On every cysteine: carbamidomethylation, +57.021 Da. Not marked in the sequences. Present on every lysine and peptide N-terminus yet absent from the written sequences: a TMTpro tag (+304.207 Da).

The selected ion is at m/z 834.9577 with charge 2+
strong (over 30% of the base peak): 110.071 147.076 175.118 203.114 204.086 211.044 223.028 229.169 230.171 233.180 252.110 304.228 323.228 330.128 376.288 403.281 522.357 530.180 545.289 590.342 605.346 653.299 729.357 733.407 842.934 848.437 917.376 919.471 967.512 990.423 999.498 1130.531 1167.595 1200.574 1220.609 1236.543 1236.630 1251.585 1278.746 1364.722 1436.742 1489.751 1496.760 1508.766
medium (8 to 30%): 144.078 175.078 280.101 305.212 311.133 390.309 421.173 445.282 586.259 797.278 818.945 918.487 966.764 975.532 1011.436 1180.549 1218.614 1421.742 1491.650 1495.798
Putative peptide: VVDDDANNAK (firm, 98%)
Modifications: only the fixed ones
Molecular formula: C58[13C]14H119N15[15N]4O25
Mass error: +2.0 ppm
Matched intensity: 17%
Bonds covered: 4 of 9
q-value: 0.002
Taxon: Homo sapiens
Precursor neutral mass: 1667.901 Da
Residues whose order the peaks leave open: V1-D4, A9-K10
Peaks accounted for: 522.36 = y2; 733.41 = b4; 848.44 = b5; 919.47 = b6; 918.49 = y6-H2O; 1130.53 = b8-NH3; 1200.57 = b9-H2O; 376.29 = a1

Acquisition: Taxonomy: Homo sapiens. Protease for the digest: trypsin. Fragment spectra were generated by HCD and measured on Orbitrap Astral.